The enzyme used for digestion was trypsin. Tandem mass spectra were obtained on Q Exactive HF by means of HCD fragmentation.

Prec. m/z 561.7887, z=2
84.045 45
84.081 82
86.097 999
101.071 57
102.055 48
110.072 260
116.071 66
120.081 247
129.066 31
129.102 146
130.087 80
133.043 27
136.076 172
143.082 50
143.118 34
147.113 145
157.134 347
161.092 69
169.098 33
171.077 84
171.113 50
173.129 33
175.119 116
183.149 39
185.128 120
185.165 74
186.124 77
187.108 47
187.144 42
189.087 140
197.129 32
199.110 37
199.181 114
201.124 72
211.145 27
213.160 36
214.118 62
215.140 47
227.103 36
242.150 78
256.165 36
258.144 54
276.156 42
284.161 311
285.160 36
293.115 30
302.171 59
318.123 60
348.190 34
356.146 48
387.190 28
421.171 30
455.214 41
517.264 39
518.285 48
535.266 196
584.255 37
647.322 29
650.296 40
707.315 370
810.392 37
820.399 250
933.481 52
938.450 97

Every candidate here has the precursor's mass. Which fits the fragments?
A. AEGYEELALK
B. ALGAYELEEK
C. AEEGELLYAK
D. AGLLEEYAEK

Candidate B, ALGAYELEEK. Match counts for b and y ions: 2 for A, 8 for B, 1 for C and 4 for D.

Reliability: almost certain, 98%
Fragment annotation: 147.113 = y(1); 276.156 = y(2); 518.285 = y(4); 647.322 = y(5); 810.392 = y(6); 938.450 = y(8); 185.128 = b(2); 242.150 = b(3); 129.102 = y(1)-H2O; 130.087 = y(1)-NH3; 258.144 = y(2)-H2O; 387.190 = y(3)-H2O; 517.264 = y(9)-H2O^2; 157.134 = a(2); 421.171 = int. GAYE; 84.045 = Imm-E-H2O; 84.081 = Imm-K-NH3; 86.097 = Imm-L/I; 102.055 = Imm-E; 136.076 = Imm-Y
Likely interfering peptide: STIIGDSIC[+57.0215]R, 2+, precursor 561.28. Ions: 175.119 = y(1); 189.087 = b(2); 302.171 = b(3); 535.266 = y(4); 650.296 = y(5); 707.315 = y(6); 820.399 = y(7); 933.481 = y(8)